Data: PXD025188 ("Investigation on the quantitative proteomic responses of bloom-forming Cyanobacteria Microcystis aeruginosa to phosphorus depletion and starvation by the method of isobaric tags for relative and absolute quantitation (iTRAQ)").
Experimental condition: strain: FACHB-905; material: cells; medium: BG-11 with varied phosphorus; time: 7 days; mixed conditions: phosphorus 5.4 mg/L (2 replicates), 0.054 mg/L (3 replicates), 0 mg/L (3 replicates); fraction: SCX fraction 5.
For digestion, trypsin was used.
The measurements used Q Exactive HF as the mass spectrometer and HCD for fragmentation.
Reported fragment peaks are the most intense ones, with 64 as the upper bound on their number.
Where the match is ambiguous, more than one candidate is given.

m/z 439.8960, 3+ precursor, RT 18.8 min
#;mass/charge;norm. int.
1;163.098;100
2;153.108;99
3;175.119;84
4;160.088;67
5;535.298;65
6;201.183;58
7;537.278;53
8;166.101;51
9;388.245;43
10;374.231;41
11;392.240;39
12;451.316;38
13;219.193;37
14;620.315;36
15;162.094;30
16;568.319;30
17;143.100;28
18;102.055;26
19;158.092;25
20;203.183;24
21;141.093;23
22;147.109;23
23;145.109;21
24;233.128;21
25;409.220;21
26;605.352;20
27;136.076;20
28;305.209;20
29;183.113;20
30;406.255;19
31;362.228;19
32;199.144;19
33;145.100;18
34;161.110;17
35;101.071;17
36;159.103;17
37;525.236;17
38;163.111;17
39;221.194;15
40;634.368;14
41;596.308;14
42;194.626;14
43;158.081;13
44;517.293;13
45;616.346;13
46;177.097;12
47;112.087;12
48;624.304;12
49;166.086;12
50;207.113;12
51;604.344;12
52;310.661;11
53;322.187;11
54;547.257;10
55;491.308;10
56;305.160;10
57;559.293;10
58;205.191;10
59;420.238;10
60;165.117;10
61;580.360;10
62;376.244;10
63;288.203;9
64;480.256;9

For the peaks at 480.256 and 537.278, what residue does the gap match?
The difference is 57.022, which corresponds to glycine (G), residue mass 57.021.

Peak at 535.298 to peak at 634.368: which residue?
That is a gap of 99.070, so it matches valine (V) (residue mass 99.068).

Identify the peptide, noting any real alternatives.
(itraq8)-TEVM(ox)GASFR
Posterior probability: 99%

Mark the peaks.
175.119 (y1); 322.187 (y2); 409.220 (y3); 480.256 (y4); 537.278 (y5); 535.298 (b2); 634.368 (b3); 158.092 (y1-NH3); 305.160 (y2-NH3); 620.315 (y6-CH4SO); 517.293 (b2-H2O); 102.055 (immonium E); 112.087 (immonium R-NH3)

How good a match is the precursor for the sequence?
Compared with the calculated m/z (439.8973), the error amounts to -3.0 ppm.

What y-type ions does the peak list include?
y1, y2, y3, y4 and y5.